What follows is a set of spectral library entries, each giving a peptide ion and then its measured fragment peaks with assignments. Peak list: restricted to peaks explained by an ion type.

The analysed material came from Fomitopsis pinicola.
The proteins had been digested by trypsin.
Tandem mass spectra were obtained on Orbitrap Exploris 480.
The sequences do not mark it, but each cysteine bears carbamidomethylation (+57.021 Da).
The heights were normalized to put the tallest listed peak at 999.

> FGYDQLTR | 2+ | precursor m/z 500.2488
120.081   999 immonium F; 136.076   331 immonium Y; 175.119   105 y1+; 177.103   60 a2+; 205.098   51 b2+; 517.313   122 y4+; 632.333   159 y5+; 795.398   107 y6+; 852.420   250 y7+
Posterior probability: 99%

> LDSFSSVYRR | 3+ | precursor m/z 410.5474
120.081   777 immonium F; 175.072   76 int(SS); 175.119   441 y1+; 201.123   215 a2+; 207.113   381 int(SF-CO); 229.119   166 b2+; 235.108   127 int(SF); 340.695   45 y5++; 375.701   55 y6-NH3++; 384.210   190 y6++
449.231   74 y7-NH3++; 457.746   174 y7++; 477.257   97 y3-NH3+; 492.257   113 y8-H2O++; 501.262   999 y8++; 549.771   165 y9-H2O++; 558.775   896 y9++; 576.323   84 y4-NH3+; 663.361   113 y5-NH3+; 750.388   343 y6-NH3+
767.416   89 y6+
Posterior probability: 99%

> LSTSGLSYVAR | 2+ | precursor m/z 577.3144
136.076   329 immonium Y; 173.129   550 a2+; 175.119   315 y1+; 201.125   375 b2+; 595.317   958 y5+; 708.400   351 y6+; 765.430   999 y7+; 852.453   898 y8+; 953.506   648 y9+; 1040.546   604 y10+
Posterior probability: 99%

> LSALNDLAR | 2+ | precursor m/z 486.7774
131.082   115 int(SA-CO); 158.092   124 y1-NH3+; 159.077   138 int(SA); 173.129   560 a2+; 175.119   326 y1+; 183.113   405 b2-H2O+; 201.124   523 b2+; 246.156   104 y2+; 254.150   435 b3-H2O+; 272.160   147 b3+
359.241   267 y3+; 474.267   132 y4+; 571.288   145 y5-NH3+; 588.309   659 y5+; 701.393   491 y6+; 772.431   999 y7+; 859.463   873 y8+
Posterior probability: 99%

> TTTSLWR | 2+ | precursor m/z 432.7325
159.091   124 immonium W; 175.107   347 a2+; 175.120   376 y1+; 185.092   162 b2-H2O+; 203.104   205 b2+; 361.199   173 y2+; 474.281   186 y3+; 561.316   535 y4+; 662.361   999 y5+; 763.408   134 y6+
Posterior probability: 99%

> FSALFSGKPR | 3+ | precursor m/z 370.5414
120.081   999 immonium F; 175.120   105 y1+; 207.113   86 a2+; 255.146   161 y2-NH3+; 272.170   209 y2+; 346.199   65 y6++; 457.290   62 y4+; 544.321   226 y5+; 691.390   219 y6+; 804.465   59 y7+
Posterior probability: 99%